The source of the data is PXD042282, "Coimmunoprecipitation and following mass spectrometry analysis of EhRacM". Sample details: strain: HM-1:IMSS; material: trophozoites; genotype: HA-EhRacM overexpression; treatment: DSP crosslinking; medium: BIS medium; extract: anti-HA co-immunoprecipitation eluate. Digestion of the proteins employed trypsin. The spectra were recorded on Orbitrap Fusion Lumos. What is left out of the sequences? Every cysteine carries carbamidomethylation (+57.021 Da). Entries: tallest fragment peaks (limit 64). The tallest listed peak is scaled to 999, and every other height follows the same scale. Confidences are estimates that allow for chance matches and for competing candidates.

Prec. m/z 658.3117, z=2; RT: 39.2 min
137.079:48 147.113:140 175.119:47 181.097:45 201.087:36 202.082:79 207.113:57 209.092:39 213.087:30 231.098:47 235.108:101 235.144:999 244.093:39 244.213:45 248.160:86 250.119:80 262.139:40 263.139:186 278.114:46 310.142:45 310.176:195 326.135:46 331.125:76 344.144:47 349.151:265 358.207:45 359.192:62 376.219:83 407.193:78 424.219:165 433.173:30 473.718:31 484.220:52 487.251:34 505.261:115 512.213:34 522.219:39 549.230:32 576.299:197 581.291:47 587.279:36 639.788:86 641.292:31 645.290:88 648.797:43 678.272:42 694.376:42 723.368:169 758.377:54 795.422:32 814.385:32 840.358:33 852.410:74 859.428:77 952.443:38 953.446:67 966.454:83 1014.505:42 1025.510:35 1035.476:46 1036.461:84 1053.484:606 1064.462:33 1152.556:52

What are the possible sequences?
YVSNEFAEQTK [secure, 99%]

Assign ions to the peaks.
a2 (235.144) | y9 (1053.484) | y5 (576.299) | b2 (263.139) | y6 (723.368) | y1 (147.113) | y4 (505.261) | y2 (248.160) | y9-NH3 (1036.461) | y8 (966.454) | y3 (376.219) | internal SN (202.082) | internal SNE (331.125) | y7 (852.410) | y3-NH3 (359.192) | y10 (1152.556) | y9-H2O (1035.476) | y3-H2O (358.207) | internal NE (244.093) | internal AE (201.087) | y4-H2O (487.251)

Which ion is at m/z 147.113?
m/z 147.113 is labelled y1, which refers to the last residue (K), charge 1+.